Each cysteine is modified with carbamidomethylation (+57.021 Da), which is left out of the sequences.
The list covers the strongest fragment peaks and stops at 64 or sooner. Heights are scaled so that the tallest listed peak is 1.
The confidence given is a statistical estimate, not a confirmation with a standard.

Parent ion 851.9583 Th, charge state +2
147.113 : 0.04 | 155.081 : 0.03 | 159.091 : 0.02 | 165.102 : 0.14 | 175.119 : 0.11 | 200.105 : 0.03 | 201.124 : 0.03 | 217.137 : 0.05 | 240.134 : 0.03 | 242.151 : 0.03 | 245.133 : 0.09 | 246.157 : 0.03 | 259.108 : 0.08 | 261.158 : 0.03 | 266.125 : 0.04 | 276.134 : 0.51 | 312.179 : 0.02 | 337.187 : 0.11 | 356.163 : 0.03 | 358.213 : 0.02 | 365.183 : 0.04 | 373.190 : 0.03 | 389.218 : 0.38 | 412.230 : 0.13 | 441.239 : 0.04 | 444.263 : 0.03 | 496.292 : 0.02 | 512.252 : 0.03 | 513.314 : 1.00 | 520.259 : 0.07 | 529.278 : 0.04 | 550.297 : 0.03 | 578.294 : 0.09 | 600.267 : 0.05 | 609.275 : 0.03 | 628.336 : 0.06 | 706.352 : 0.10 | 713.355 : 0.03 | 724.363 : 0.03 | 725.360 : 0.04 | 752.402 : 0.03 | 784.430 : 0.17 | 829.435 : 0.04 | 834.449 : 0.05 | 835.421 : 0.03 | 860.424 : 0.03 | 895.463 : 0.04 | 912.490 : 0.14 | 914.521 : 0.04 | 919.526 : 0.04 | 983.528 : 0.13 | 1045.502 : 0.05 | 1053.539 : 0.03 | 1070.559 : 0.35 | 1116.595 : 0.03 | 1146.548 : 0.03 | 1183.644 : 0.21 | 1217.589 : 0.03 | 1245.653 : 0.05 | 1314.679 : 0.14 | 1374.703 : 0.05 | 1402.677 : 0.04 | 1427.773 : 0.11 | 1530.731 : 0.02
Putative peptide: FQLMLSAQGVDPGLAR (probable)
Formula: C75H123N21O22S
Theoretical neutral mass: 1701.8872 Da
Precursor mass error: +8.7 ppm
Share of listed intensity explained: 69%
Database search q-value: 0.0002
Precursor neutral mass: 1701.902 Da
Ion assignments: int. PG 155.081; y1 175.119; int. AQ 200.105; int. LS 201.124; int. LM-CO 217.137; int. QL 242.151; int. LM 245.133; y2 246.157; b2-NH3 259.108; b2 276.134; int. LML 358.213; int. QLM 373.190; b3 389.218; y5-NH3 496.292; y5 513.314; b4 520.259; y6 628.336; y8 784.430; y9-NH3 895.463; y9 912.490; y10 983.528; y11-NH3 1053.539; y11 1070.559; y12 1183.644; y13 1314.679; y14 1427.773

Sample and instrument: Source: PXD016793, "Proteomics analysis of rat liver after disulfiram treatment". The sample was sourced from Rattus norvegicus. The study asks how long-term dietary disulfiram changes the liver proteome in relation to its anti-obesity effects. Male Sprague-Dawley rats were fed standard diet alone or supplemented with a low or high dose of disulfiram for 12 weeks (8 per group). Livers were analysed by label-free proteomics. Sample details: strain: Sprague-Dawley; material: liver; treatment: none (standard diet alone); dose: 0 mg/kg body weight; medium: standard diet; time: 12 weeks. Enzyme: trypsin. The spectra come from Q Exactive, and fragmentation was by HCD.